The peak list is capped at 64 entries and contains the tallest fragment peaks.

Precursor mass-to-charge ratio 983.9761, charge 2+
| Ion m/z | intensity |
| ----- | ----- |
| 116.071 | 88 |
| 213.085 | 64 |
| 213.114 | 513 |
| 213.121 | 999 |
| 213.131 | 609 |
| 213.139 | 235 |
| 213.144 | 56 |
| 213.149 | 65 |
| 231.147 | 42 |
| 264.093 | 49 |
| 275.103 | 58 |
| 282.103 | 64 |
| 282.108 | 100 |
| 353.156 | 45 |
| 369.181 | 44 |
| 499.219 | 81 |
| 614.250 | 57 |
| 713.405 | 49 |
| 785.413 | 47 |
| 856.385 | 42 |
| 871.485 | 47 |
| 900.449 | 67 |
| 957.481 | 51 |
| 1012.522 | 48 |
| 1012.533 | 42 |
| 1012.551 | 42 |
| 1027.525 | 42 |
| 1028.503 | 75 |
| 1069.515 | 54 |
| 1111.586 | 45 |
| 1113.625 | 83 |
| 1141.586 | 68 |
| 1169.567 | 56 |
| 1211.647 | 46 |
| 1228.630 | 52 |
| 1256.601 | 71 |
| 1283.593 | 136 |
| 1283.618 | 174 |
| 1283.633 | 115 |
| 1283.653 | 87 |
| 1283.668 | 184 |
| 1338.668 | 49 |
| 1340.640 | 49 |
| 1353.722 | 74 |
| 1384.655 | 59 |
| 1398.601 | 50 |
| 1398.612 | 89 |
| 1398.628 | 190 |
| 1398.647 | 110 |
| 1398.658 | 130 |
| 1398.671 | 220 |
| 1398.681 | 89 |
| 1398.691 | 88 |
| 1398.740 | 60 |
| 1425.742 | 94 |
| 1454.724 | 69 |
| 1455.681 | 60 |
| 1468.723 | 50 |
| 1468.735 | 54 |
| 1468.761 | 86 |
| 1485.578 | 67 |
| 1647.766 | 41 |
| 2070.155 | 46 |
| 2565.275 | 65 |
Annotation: y1 at 116.071 | b2 at 213.085 | y2 at 213.121 | b3-H2O at 282.108 | b5 at 499.219 | b6 at 614.250 | b8 at 856.385 | b10 at 1069.515 | y11 at 1111.586 | b12 at 1283.618 | y13 at 1353.722 | b13 at 1398.647 | b14 at 1455.681 | y14 at 1468.723
Sequence: DPSAQDELGRTLDGIGEPP (confidence 0.99)
Modified residues: none; Monoisotopic mass: 1965.9280 Da; Share of listed intensity explained: 29%; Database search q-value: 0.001; Protein match: Phosphatidylinositol-3,5-bisphosphate 3-phosphatase MTMR4 (MTMR4, Q9NYA4); Location: 734-752; Species: Homo sapiens; Precursor neutral mass: 1965.938 Da; Order not shown by the fragments: D1-P2, S3-Q5, E7-L8, G9-R10, T11-L12, I15-E17

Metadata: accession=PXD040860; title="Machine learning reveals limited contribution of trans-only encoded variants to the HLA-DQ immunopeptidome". Taxonomy: Homo sapiens. Experimental condition: run type: fraction series; strain: IHW09090; material: HLA-homozygous B lymphoblastoid cells; medium: RPMI with 15% fetal bovine serum and sodium pyruvate; extract: HLA-DQ-bound peptides (SPVL3 antibody affinity eluate); fraction: RP-HPLC fraction 22. The peptides were measured without protease digestion. Mass spectrometer: TripleTOF 5600.